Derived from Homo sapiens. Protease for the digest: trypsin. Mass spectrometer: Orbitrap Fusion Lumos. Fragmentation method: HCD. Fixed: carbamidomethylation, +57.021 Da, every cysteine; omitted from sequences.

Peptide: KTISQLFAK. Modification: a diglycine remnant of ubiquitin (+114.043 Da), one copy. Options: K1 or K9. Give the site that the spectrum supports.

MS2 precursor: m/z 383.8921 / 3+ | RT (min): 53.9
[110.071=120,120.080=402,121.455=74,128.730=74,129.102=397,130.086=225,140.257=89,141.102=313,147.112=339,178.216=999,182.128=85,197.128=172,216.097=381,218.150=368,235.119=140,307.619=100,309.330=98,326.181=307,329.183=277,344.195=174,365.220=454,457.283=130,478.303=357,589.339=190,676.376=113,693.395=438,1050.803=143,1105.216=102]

The modification lies on K1, hence K[GG]TISQLFAK. y2 at 218.150, y3 at 365.220 and y6 at 693.395 can be explained by K1 but not by K9.

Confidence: very high, 99%
Fragment annotation:
| m/z | ion |
|---|---|
| 147.112 | y1 |
| 218.150 | y2 |
| 365.220 | y3 |
| 478.303 | y4 |
| 693.395 | y6 |
| 344.195 | b2 |
| 457.283 | b3 |
| 129.102 | y1-H2O |
| 130.086 | y1-NH3 |
| 589.339 | y5-NH3 |
| 676.376 | y6-NH3 |
| 326.181 | b2-H2O |
| 216.097 | internal-SQ |
| 329.183 | internal-ISQ |
| 120.080 | immonium F |